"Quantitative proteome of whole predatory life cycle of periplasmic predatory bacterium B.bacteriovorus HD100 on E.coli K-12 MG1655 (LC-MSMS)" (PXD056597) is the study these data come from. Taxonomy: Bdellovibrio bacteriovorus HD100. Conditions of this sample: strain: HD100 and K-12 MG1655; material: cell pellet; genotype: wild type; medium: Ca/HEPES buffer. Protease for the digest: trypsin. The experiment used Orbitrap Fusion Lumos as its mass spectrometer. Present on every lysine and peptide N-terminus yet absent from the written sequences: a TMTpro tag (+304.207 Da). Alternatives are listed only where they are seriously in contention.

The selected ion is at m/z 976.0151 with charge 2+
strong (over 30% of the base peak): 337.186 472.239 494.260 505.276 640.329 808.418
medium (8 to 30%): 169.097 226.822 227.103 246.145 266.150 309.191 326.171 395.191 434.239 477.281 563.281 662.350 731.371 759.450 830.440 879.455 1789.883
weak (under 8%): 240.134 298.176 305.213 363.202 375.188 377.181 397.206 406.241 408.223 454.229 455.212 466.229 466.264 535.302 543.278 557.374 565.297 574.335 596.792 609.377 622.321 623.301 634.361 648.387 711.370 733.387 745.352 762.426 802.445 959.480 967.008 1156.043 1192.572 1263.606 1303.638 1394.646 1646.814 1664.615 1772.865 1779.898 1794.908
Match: TELNSNNDAMVGILR
Est. probability: 90%
Calculated monoisotopic mass: 1950.0165 Da
Error: -0.4 ppm
Share of listed intensity explained: 5%
Backbone bonds with an ion: 6 of 14
Protein's organism: Bdellovibrio bacteriovorus
Observed mass: 1950.016 Da
Residues whose order the peaks leave open: T1-E2, S5-D8, V11-R15
Annotated peaks:
305.21  tag ion
535.30  b(2)
557.37  y(5)
648.39  b(3)
759.45  y(7)
762.43  b(4)
967.01  prec-H2O++
1192.57  b(8)
1263.61  b(9)
1303.64  y(12)
1394.65  b(10)